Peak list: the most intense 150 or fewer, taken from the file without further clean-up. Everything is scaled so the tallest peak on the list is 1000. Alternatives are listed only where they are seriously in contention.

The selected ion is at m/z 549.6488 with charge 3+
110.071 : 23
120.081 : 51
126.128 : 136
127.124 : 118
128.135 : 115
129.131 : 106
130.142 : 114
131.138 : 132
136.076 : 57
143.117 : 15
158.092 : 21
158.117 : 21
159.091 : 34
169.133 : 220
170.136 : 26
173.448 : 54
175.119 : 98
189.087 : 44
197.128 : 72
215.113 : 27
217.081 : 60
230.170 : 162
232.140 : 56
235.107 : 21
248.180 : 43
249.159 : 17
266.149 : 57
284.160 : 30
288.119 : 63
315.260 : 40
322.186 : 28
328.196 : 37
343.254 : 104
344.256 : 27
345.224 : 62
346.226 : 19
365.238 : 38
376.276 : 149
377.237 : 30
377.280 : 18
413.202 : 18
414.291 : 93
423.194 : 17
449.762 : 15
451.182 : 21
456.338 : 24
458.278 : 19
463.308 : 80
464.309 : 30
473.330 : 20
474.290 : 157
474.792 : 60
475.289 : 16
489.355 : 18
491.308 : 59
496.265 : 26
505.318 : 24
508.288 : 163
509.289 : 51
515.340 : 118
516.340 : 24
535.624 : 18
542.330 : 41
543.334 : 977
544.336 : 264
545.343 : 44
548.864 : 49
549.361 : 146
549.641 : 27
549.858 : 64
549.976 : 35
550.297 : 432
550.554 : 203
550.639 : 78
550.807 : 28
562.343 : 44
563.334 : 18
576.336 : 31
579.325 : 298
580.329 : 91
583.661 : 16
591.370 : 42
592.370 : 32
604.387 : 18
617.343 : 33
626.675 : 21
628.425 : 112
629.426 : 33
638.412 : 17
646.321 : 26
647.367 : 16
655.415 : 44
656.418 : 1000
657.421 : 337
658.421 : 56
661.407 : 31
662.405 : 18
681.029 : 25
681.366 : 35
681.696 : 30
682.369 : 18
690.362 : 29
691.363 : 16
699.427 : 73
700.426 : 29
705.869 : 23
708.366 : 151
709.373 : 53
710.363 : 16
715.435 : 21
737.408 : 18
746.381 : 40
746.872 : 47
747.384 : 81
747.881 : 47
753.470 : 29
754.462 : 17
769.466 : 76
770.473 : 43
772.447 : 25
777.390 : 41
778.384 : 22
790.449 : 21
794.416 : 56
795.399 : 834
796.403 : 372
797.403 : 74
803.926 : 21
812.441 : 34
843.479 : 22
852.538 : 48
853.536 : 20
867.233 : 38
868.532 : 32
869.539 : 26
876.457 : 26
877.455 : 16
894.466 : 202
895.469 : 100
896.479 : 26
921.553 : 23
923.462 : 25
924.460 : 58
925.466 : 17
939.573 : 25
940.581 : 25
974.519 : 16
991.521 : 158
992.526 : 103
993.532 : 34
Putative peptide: (tmt)-IAQ(deam)IPVSEAYLGR - 99%
Elemental formula: C72[13C]4H124N17[15N]O22 | Explained intensity: 69% | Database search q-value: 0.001 | Protein match: ATP synthase subunit alpha, chloroplastic (atpA, P56757) | Taxon: Arabidopsis thaliana | Residues whose order the peaks leave open: none
Peak identities: 126.13 (tag reporter); 127.12 (tag reporter); 128.14 (tag reporter); 129.13 (tag reporter); 130.14 (tag reporter); 131.14 (tag reporter); 136.08 (imm(Y)); 158.09 (y1-NH3); 169.13 (int(PV-CO)); 170.14 (int(PV-CO) isotope); 175.12 (y1); 189.09 (int(SE-CO)); 197.13 (int(PV)); 215.11 (y2-NH3); 217.08 (int(SE)); 230.17 (tag ion); 232.14 (y2); 235.11 (int(AY)); 266.15 (int(PVS-H2O)); 284.16 (int(PVS)); 288.12 (int(SEA)); 315.26 (a1); 328.20 (y3-NH3); 343.25 (b1); 344.26 (b1 isotope); 345.22 (y3); 346.23 (y3 isotope); 413.20 (int(PVSE)); 414.29 (b2); 451.18 (int(SEAY)); 496.27 (y9 2+); 508.29 (y4); 509.29 (y4 isotope); 515.34 (a3); 516.34 (a3 isotope); 543.33 (b3); 544.34 (b3 isotope); 545.34 (b3 2nd isotope); 579.33 (y5); 580.33 (y5 isotope); 628.43 (a4); 629.43 (a4 isotope); 638.41 (b4-H2O); 656.42 (b4); 657.42 (b4 isotope); 658.42 (b4 2nd isotope); 690.36 (y6-H2O); 691.36 (y6-H2O isotope); 708.37 (y6); 709.37 (y6 isotope); 753.47 (b5); 777.39 (y7-H2O); 795.40 (y7); 796.40 (y7 isotope); 797.40 (y7 2nd isotope); 852.54 (b6); 853.54 (b6 isotope); 876.46 (y8-H2O); 877.46 (y8-H2O isotope); 894.47 (y8); 895.47 (y8 isotope); 896.48 (y8 2nd isotope); 921.55 (b7-H2O); 939.57 (b7); 940.58 (b7 isotope); 991.52 (y9); 992.53 (y9 isotope); 993.53 (y9 2nd isotope)

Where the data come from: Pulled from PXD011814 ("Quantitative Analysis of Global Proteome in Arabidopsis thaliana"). Sample source (organism): Arabidopsis thaliana. Experimental condition: material: seedling. Proteolysis: trypsin. Run on Q Exactive, fragmented with HCD.